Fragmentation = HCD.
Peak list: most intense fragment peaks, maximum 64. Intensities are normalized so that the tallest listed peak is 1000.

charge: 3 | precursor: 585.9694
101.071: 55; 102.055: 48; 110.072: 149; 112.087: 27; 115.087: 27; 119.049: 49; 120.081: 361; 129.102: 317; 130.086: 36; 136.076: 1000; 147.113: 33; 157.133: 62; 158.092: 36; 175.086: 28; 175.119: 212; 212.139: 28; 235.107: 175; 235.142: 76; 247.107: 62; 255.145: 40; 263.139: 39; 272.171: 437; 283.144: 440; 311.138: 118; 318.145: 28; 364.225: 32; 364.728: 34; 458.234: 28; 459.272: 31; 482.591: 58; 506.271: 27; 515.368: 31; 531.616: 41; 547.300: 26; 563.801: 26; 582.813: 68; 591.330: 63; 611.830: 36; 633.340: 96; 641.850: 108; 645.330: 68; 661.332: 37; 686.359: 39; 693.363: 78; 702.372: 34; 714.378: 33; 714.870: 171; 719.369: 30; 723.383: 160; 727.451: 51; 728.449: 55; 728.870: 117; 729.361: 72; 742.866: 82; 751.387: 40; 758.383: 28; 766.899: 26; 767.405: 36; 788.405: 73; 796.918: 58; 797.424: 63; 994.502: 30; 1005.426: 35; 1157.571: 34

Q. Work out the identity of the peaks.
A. 102.055 -> E immonium, 112.087 -> R-17 immonium, 120.081 -> F immonium, 136.076 -> Y immonium, 158.092 -> y1-17, 175.119 -> y1, 255.145 -> y2-17, 272.171 -> y2, 283.144 -> a2, 311.138 -> b2, 458.234 -> y4, 482.591 -> y13(3+), 506.271 -> y9(2+), 531.616 -> y14(3+), 547.300 -> y10-17(2+), 582.813 -> y11-17(2+), 591.330 -> y11(2+), 633.340 -> y12-17(2+), 641.850 -> y12(2+), 714.378 -> y13-18(2+), 714.870 -> y13-17(2+), 723.383 -> y13(2+), 742.866 -> b13(2+), 751.387 -> y7-17, 788.405 -> y14-17(2+), 796.918 -> y14(2+), 797.424 -> y14(2+)+i

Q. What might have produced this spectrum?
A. YFYTAVSRPGRGEPR
P(correct): 0.98
Runners-up: none found